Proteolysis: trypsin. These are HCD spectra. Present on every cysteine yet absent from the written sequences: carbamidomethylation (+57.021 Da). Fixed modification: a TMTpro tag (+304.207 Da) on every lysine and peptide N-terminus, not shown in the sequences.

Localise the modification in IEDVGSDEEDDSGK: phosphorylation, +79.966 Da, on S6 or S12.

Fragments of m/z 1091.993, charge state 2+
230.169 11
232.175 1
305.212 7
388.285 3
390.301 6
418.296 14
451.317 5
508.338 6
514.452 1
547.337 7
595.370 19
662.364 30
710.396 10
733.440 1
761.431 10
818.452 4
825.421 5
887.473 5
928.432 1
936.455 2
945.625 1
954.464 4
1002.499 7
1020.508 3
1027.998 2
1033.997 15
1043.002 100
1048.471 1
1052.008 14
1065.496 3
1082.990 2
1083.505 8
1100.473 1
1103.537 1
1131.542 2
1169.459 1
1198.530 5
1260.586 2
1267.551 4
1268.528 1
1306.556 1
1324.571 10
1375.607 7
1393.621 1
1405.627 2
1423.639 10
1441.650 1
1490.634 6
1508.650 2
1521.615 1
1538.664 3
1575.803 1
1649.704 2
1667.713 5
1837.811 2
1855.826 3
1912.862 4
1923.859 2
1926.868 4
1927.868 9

The peptide is IEDVGS(ph)DEEDDSGK, with the modification on S6. Supporting ion data: y3 at 595.370, y4 at 710.396 and y8 at 1198.530. Fit: S6, not S12.

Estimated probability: 99%
Peak labels: 451.317: y1, 508.338: y2, 595.370: y3, 710.396: y4, 825.421: y5, 954.464: y6, 1083.505: y7, 1198.530: y8, 1521.615: y11, 418.296: b1, 547.337: b2, 662.364: b3, 761.431: b4, 818.452: b5, 1100.473: b7, 936.455: y6-H2O, 1065.496: y7-H2O, 1267.551: y9-H3PO4, 1324.571: y10-H3PO4, 1423.639: y11-H3PO4, 1538.664: y12-H3PO4, 1667.713: y13-H3PO4, 887.473: b6-H3PO4, 1002.499: b7-H3PO4, 1131.542: b8-H3PO4, 1260.586: b9-H3PO4, 1375.607: b10-H3PO4, 1490.634: b11-H3PO4, 390.301: a1, 733.440: a4, 1043.002: precursor-H3PO4^2, 1082.990: precursor-H2O^2, 305.212: intact tag